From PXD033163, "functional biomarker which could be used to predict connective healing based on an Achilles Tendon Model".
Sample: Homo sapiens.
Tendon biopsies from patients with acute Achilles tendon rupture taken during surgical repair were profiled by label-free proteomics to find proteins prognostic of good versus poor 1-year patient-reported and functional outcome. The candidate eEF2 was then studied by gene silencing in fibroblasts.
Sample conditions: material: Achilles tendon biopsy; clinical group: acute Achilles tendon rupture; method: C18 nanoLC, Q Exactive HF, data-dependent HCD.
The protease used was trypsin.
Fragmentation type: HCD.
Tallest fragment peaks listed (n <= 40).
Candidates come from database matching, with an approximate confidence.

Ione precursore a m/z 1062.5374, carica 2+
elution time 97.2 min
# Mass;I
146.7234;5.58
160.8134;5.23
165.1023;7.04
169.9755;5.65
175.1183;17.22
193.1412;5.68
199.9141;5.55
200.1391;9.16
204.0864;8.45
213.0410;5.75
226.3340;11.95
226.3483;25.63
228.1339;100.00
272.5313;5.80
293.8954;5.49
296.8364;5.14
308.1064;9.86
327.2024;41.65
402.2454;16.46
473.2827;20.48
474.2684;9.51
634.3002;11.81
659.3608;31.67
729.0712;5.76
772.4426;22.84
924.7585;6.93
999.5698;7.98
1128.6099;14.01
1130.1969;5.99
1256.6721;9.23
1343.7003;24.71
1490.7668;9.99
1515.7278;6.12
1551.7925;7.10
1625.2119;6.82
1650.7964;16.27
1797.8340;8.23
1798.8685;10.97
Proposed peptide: [Carbamidomethyl]-LGVFC[Carbamidomethyl]FSQENIIWANLR - 0.75; something unlisted - 0.25
Peak assignments: 228.1339 b2+, 327.2024 b3+, 659.3608 y5+, 1343.7003 y11+, 772.4426 y6+, 473.2827 y4+, 175.1183 y1+, 402.2454 y3+, 1650.7964 y13+, 1128.6099 y9+, 634.3002 b5+, 1490.7668 y12+, 308.1064 int(FC[Carbamidomethyl]), 474.2684 b4+, 1256.6721 y10+, 200.1391 a2+, 999.5698 y8+